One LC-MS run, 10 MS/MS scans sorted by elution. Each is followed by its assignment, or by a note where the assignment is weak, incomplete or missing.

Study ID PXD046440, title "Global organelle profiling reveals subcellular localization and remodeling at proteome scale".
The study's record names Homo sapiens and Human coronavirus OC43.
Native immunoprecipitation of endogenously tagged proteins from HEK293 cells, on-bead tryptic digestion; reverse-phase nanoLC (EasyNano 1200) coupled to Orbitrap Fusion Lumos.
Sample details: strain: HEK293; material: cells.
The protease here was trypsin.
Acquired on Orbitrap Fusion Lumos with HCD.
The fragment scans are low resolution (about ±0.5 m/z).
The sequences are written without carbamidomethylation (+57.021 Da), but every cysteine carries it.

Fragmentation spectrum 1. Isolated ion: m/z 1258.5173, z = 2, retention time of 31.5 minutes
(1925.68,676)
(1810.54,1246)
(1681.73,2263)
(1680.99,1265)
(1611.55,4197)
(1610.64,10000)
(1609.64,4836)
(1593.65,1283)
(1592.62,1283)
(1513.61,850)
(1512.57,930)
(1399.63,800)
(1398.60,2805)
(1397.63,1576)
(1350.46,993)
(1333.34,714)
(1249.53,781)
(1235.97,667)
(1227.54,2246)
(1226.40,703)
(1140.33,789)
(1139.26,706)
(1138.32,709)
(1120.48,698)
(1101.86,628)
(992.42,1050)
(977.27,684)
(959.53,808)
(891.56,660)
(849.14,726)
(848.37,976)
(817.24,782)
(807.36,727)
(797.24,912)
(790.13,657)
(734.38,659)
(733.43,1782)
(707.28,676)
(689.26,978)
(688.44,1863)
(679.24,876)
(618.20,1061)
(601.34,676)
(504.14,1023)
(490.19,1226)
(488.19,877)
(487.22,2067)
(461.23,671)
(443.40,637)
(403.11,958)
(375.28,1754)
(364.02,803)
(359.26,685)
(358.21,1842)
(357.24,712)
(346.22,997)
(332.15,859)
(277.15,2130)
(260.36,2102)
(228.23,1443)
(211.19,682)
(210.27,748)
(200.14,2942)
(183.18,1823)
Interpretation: QVFESDEAPDGNSYQ[Deamidated]DDQDDLK (0.85) / QVFESDEAPDGN[Deamidated]SYQDDQDDLK (0.05)
Localization is not certain.
Peaks accounted for for the first candidate: 260.36 (y2); 490.19 (y4); 618.20 (y5); 733.43 (y6); 848.37 (y7); 977.27 (y8); 1140.33 (y9); 1227.54 (y10); 1398.60 (y12); 1610.64 (y14); 1681.73 (y15); 1810.54 (y16); 1925.68 (y17); 228.23 (b2); 504.14 (b4); 601.34 (y5-17); 959.53 (y8-18); 1592.62 (y14-18); 210.27 (b2-18); 487.22 (b4-17); 688.44 (b6-18); 817.24 (b7-18); 200.14 (a2); 807.36 (a7); 358.21 (b3-17 or y3-17); 375.28 (y3 or b3); 1249.53 (prec-18^2); 488.19 (b4-17 iso1); 734.38 (y6 iso1); 1399.63 (y12 iso1); 1593.65 (y14-18 iso1); 1611.55 (y14 iso1)

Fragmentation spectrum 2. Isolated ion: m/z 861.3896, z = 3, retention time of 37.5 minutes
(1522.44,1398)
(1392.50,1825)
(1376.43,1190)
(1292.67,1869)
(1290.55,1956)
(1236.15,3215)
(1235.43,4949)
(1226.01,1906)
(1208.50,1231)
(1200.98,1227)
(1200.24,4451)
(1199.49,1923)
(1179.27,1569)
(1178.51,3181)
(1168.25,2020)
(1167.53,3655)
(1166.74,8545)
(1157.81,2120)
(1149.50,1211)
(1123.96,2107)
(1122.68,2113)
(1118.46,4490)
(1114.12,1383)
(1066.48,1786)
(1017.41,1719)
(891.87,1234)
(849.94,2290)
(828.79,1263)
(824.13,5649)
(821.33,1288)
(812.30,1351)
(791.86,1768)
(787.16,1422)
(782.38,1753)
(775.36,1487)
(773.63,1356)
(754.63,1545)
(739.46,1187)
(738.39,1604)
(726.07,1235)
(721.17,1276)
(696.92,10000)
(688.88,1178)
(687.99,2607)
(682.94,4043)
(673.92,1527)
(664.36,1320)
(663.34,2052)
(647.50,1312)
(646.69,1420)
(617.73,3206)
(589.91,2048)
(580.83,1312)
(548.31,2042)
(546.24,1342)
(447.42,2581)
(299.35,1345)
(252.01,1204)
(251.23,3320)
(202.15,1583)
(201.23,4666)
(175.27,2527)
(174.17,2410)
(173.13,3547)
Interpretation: IAYSDEVRNELLGDDGNSSENQ[Deamidated]R (0.20) / IAYSDEVRNELLGDDGN[Deamidated]SSENQR (0.05)
Localization is not certain.
Peaks accounted for for the first candidate: 175.27 (y1); 721.17 (y6); 1292.67 (y12); 646.69 (y12^2); 1017.41 (y18^2); 1118.46 (y20^2); 1199.49 (y21^2); 1235.43 (y22^2); 1290.55 (b11); 1149.50 (a10)

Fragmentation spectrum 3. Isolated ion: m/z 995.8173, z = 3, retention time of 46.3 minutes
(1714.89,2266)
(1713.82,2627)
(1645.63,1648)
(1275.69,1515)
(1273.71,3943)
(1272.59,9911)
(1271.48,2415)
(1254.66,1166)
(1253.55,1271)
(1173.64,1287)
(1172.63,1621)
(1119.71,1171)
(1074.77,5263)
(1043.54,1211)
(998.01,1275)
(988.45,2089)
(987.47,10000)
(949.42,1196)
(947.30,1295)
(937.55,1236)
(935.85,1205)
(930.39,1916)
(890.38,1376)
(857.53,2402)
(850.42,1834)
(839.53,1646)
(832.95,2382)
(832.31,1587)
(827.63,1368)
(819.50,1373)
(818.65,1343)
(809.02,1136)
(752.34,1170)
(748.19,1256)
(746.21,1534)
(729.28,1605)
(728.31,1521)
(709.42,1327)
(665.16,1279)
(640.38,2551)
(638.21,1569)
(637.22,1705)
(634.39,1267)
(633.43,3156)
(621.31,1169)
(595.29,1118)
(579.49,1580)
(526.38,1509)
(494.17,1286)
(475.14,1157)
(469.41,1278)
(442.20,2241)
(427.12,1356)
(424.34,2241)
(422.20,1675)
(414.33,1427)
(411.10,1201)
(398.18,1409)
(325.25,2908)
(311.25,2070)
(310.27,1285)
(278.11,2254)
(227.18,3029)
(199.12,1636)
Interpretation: NYGSPINPSEIVPETNPTSPAADGTQVTK selected as M+1 (0.85)
Peaks accounted for: 475.14 (y4); 633.43 (y6); 819.50 (y8); 890.38 (y9); 987.47 (y10); 1272.59 (y13); 809.02 (y16^2); 1713.82 (y17); 857.53 (y17^2); 278.11 (b2); 422.20 (b4); 746.21 (b7); 930.39 (b9); 1172.63 (b11); 1271.48 (b12); 728.31 (b7-18); 729.28 (b7-17); 1253.55 (b12-18); 1074.77 (b21-18^2 or y11); 634.39 (y6 iso1); 988.45 (y10 iso1); 1173.64 (b11 iso1); 1273.71 (y13 iso1); 1714.89 (y17 iso1)

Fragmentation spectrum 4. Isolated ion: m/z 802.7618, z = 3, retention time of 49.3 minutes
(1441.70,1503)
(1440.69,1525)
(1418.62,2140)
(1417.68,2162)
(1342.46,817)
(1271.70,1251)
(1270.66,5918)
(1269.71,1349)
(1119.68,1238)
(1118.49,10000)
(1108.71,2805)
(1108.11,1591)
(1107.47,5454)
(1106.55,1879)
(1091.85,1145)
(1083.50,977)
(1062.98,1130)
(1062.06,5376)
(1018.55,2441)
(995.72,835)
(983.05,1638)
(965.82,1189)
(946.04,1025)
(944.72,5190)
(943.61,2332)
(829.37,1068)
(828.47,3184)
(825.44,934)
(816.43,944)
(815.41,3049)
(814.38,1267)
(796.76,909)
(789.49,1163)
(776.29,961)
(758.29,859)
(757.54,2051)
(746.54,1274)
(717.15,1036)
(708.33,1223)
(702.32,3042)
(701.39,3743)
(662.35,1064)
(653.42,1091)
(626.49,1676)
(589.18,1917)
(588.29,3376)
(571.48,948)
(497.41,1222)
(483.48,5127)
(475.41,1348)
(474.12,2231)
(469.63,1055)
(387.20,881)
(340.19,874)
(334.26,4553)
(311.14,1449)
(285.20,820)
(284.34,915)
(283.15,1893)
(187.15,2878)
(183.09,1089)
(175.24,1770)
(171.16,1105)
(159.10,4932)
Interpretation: AVLSAEQ[Deamidated]LRDEEVHAGLGELLR (0.60)
Peaks accounted for: 175.24 (y1); 757.54 (y7); 828.47 (y8); 965.82 (y9); 483.48 (y9^2); 662.35 (y12^2); 983.05 (y17^2); 1018.55 (y18^2); 1062.06 (y19^2); 1118.49 (y20^2); 171.16 (b2); 571.48 (b6); 825.44 (b15^2); 626.49 (b18^3); 829.37 (y8 iso1)

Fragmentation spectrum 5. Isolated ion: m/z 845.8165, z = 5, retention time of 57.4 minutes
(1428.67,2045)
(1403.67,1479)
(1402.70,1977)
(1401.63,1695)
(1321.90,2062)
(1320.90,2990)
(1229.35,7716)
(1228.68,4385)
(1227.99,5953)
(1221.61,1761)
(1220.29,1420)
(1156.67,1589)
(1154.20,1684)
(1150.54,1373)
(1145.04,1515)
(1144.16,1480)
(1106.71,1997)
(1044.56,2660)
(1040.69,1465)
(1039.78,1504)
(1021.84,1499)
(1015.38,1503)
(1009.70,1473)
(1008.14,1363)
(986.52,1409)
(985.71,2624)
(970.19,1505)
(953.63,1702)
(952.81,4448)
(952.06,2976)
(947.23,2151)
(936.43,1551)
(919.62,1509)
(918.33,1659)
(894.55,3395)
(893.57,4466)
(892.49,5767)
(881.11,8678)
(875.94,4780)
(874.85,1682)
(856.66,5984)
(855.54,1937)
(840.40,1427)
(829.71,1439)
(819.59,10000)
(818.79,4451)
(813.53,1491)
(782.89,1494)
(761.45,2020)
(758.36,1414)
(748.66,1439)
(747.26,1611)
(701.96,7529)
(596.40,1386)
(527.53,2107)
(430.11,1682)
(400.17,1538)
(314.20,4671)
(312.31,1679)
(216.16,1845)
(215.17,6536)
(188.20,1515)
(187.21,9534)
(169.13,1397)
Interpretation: QSTLPTQKCHLQDHYGPYPLAESERM[Oxidation]QVLNGNGGKPR selected as M+2 (0.35)
Peaks accounted for: 400.17 (y3); 1401.63 (y25^2); 430.11 (b4); 1044.56 (b9); 919.62 (b15^2)

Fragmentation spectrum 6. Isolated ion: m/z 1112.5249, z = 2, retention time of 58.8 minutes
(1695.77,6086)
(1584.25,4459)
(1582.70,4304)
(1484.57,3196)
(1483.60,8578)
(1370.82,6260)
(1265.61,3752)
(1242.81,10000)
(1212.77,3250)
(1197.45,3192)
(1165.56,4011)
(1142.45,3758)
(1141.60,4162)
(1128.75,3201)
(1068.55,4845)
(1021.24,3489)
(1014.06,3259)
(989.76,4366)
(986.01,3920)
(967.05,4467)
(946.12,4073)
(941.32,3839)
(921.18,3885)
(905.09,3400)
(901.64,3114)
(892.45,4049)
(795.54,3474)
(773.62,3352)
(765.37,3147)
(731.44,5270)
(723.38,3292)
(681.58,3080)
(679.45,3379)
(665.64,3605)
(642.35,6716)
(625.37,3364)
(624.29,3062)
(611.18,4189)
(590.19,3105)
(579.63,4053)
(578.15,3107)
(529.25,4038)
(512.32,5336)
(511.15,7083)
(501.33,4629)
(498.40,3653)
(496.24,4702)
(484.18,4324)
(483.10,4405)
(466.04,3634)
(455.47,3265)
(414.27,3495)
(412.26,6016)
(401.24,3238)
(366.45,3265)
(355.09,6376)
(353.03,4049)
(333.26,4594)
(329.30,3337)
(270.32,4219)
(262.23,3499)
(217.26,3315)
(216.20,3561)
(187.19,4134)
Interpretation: EENGVLVLNDANFDN[Deamidated]FVADK (0.60) / EENGVLVLNDAN[Deamidated]FDNFVADK (0.25)
Localization is not certain.
Peaks accounted for for the first candidate: 262.23 (y2); 333.26 (y3); 1141.60 (y10); 1370.82 (y12); 1483.60 (y13); 1582.70 (y14); 1695.77 (y15); 529.25 (b5); 642.35 (b6); 355.09 (b3-18); 412.26 (b4-18); 511.15 (b5-18); 624.29 (b6-18); 723.38 (b7-18); 1142.45 (y10 iso1); 1484.57 (y13 iso1)

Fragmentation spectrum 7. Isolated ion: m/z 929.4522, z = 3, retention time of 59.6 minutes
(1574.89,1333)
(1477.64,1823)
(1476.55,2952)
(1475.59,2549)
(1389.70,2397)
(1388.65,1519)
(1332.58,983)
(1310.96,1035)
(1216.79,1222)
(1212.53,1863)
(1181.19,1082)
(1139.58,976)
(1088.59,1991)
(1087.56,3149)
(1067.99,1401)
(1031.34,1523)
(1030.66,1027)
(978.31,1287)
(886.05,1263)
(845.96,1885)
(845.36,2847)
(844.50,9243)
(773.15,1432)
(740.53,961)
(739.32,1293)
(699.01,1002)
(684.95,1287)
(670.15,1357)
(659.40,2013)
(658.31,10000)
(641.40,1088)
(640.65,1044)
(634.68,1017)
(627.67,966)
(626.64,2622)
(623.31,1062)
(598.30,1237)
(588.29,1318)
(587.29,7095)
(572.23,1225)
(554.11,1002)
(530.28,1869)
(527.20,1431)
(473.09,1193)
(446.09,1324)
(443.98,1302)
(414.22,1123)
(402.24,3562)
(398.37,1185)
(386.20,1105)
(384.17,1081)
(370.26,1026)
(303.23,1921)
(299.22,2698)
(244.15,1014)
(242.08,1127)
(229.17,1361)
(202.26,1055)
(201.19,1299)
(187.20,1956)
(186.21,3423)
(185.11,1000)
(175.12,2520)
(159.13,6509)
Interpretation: GQLVEVLSQDAAVSGDEGWWAGQVQR selected as M+1 (0.80) / GQLVEVLSQ[Deamidated]DAAVSGDEGWWAGQVQR (0.20)
Either deamidation, or the instrument picked a heavier isotope.
Peaks accounted for for the first candidate: 175.12 (y1); 303.23 (y2); 402.24 (y3); 530.28 (y4); 587.29 (y5); 658.31 (y6); 844.50 (y7); 1030.66 (y8); 1087.56 (y9); 1388.65 (y12); 1475.59 (y13); 1574.89 (y14); 186.21 (b2); 299.22 (b3); 398.37 (b4); 527.20 (b5); 739.32 (b7); 384.17 (y3-18); 641.40 (y6-17); 370.26 (a4 or b7^2); 159.13 (W immonium); 588.29 (y5 iso1); 659.40 (y6 iso1); 845.36 (y7 iso1); 1088.59 (y9 iso1)

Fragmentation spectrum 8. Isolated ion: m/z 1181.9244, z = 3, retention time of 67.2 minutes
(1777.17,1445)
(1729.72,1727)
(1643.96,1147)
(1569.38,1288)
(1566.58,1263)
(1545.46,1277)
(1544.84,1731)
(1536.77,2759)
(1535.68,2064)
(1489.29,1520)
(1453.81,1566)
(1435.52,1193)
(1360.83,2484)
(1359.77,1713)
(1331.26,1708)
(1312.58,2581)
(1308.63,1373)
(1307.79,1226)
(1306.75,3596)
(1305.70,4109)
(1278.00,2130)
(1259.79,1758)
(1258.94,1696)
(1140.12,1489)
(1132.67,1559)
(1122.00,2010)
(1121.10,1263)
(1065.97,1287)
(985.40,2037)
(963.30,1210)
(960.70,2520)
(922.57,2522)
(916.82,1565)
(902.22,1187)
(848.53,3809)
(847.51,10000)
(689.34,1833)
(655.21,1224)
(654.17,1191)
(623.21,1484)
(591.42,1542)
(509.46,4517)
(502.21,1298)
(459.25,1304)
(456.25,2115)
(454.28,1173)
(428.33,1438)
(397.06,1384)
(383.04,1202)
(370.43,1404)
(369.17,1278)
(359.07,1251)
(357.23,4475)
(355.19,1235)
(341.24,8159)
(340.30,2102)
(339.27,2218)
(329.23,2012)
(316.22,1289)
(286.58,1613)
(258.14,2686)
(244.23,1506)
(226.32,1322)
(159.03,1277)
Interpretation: AGEVVPPAMYQFSQYVCQQTGLQ[Deamidated]IPQLPAPPK (0.45) / AGEVVPPAMYQFSQYVCQQ[Deamidated]TGLQIPQLPAPPK (0.20) / AGEVVPPAMYQFSQYVCQ[Deamidated]QTGLQIPQLPAPPK (0.10)
Localization is not certain.
Peaks accounted for for the first candidate: 244.23 (y2); 341.24 (y3); 509.46 (y5); 847.51 (y8); 960.70 (y9); 1259.79 (y12); 1360.83 (y13); 1544.84 (y27^2); 1643.96 (y29^2); 258.14 (b3); 357.23 (b4); 456.25 (b5); 689.34 (b13^2); 339.27 (b4-18); 1359.77 (b13-18); 329.23 (a4); 428.33 (a5); 848.53 (y8 iso1)

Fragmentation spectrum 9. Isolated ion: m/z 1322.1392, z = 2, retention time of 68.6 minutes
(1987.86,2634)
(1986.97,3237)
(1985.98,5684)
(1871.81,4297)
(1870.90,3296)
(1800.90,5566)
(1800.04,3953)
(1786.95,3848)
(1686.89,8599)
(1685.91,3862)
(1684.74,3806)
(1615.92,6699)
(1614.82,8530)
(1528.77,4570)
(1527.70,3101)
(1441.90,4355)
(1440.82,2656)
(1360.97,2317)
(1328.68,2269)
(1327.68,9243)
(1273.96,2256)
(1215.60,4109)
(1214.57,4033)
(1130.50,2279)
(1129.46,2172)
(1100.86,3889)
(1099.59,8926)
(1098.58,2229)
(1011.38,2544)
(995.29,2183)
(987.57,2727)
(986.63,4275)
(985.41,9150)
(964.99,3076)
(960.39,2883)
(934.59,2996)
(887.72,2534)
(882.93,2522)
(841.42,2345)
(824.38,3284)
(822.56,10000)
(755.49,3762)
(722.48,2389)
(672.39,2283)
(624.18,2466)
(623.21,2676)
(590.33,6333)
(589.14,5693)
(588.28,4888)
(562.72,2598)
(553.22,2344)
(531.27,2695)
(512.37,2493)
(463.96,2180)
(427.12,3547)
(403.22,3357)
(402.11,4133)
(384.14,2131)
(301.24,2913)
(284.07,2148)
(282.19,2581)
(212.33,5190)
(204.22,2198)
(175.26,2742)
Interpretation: ATGATQQDANASSLLDIYSFWLN[Deamidated]R (0.95)
Peaks accounted for: 175.26 (y1); 589.14 (y4); 1099.59 (y8); 1214.57 (y9); 1327.68 (y10); 1440.82 (y11); 1527.70 (y12); 1614.82 (y13); 1685.91 (y14); 1800.04 (y15); 1870.90 (y16); 1985.98 (y17); 301.24 (b4); 402.11 (b5); 384.14 (b5-18); 512.37 (b6-18); 1011.38 (b11-18); 1098.58 (b12-18); 1328.68 (y10 iso1); 1615.92 (y13 iso1); 1871.81 (y16 iso1); 1986.97 (y17 iso1)

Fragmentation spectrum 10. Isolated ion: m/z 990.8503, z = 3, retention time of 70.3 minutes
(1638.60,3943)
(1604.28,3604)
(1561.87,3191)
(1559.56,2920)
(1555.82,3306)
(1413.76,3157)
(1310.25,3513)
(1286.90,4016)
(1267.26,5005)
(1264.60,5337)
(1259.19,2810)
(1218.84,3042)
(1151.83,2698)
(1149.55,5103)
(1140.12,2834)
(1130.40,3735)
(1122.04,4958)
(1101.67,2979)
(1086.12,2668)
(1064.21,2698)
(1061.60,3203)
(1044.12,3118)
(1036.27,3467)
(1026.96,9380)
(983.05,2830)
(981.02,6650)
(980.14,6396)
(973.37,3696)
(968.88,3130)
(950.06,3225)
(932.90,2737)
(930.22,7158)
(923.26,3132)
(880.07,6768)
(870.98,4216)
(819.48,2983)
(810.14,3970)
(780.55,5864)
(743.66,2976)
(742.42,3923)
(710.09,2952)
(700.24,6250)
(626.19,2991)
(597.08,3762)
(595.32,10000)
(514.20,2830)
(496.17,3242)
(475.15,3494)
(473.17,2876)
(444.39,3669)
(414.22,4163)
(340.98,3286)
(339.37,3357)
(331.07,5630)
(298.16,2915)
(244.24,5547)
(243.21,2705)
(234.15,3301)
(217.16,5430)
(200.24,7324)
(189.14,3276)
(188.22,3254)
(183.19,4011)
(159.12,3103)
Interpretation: SENLDNPIQTVSLGQ[Deamidated]SLFFHFPPLLR (0.65) / SENLDNPIQTVSLGQSLFFHFPPLLR selected as M+1 (0.15) / SENLDN[Deamidated]PIQTVSLGQSLFFHFPPLLR (0.05)
Peaks accounted for for the first candidate: 595.32 (y5); 298.16 (y5^2); 742.42 (y6); 514.20 (y8^2); 1286.90 (y10); 1559.56 (y13); 780.55 (y13^2); 930.22 (y16^2); 981.02 (y17^2); 1149.55 (y20^2); 1264.60 (y22^2); 217.16 (b2); 331.07 (b3); 444.39 (b4); 973.37 (b18^2); 189.14 (a2)